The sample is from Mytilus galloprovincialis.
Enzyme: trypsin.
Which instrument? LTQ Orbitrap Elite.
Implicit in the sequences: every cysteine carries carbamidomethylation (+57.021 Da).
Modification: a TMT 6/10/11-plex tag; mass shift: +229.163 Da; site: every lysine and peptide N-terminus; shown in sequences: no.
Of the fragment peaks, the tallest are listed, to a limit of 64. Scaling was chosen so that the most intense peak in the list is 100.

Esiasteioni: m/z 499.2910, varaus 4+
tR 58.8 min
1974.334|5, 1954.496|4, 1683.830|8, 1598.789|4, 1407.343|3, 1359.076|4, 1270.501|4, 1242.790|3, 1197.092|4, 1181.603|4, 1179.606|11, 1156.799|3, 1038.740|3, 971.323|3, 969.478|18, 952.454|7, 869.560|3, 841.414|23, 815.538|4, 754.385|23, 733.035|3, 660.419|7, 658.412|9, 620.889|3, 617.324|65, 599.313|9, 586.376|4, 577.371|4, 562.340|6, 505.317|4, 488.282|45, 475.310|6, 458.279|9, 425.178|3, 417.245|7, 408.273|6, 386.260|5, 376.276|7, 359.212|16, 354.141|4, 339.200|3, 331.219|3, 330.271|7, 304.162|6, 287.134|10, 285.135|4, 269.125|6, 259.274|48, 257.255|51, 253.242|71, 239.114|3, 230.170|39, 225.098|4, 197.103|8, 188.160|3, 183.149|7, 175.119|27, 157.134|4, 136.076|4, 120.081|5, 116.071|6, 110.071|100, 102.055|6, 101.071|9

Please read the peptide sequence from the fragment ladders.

From precursor m/z 499.2910 and charge 4+, the neutral mass comes to 1993.135 Da.

For the y series, read from the C-terminus and start from water plus a proton (19.018):
y1 175.119: +156.101 = R
y2 304.162: +129.043 = E
y3 417.245: +113.083 = L/I
y4 488.282: +71.037 = A
y5 617.324: +129.042 = E
y6 754.385: +137.061 = H
y7 841.414: +87.029 = S
y8 969.478: +128.064 = Q
y10 1179.606: +210.128 = a mass that would fit L/I + P
Mass difference, last y ion to MH+: 814.54 = an unassigned stretch

Take a proton (1.007) as the start and read the b series from the N-terminus:
b1 359.212: +358.205 = E with the terminal +229.16
b2 458.279: +99.067 = V
b3 815.538: +357.259 = K(+229.16)

Reading, N- to C-terminus: EVK(210.128 Da)QSHEALER (unresolved stretches are given as masses). Leu and Ile weigh the same, so both are written L.

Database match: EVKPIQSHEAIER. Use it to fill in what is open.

210.128: PI, 210.137 by calculation
The peptide's calculated mass is 1993.136 Da.

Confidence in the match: 99%
Marked peaks: 101.071 [Imm-Q], 102.055 [Imm-E], 110.071 [Imm-H], 175.119 [y1+], 197.103 [internal SH-CO], 225.098 [internal SH], 230.170 [tag ion], 287.134 [y2-NH3+], 304.162 [y2+], 331.219 [a1+], 339.200 [internal PIQ], 354.141 [internal SHE], 359.212 [b1+], 408.273 [b3++], 417.245 [y3+], 425.178 [internal SHEA], 458.279 [b2+], 488.282 [y4+], 577.371 [b6++], 599.313 [y5-H2O+], 617.324 [y5+], 620.889 [b7++], 754.385 [y6+], 815.538 [b3+], 841.414 [y7+], 952.454 [y8-NH3+], 969.478 [y8+], 1179.606 [y10+]